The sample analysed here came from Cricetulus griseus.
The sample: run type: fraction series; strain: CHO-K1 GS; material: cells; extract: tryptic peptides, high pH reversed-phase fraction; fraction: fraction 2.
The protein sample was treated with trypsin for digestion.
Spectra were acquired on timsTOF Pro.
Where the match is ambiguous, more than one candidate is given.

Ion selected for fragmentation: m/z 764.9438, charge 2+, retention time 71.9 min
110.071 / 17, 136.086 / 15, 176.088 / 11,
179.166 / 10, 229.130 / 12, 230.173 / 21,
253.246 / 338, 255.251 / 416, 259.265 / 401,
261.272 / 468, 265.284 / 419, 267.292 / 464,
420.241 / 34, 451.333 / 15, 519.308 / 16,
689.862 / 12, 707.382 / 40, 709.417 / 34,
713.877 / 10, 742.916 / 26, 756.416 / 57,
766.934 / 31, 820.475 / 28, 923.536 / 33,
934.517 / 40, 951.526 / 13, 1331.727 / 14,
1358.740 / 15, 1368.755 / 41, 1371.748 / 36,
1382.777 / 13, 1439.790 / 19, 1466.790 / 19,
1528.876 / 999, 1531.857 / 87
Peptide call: [TMTpro]-DVSTLNSGK[TMTpro] (0.90)
Modified residues: a TMTpro tag on the N-terminus and a TMTpro tag on K9; Theoretical neutral mass: 1527.8754 Da; Backbone bonds with an ion: 6 of 8; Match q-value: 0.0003; Protein match: Dolichyl-diphosphooligosaccharide--protein glycosyltransferase subunit 1 (Rpn1, G3HID0); Location: 510-518; Taxon: Cricetulus griseus; Neutral mass: 1527.873 Da; Order not shown by the fragments: S7-K9
Fragment annotation:
b1	420.241
b2	519.308
b4	707.382
y4	709.417
b5	820.475
y6	923.536
b6	934.517
parent	1528.876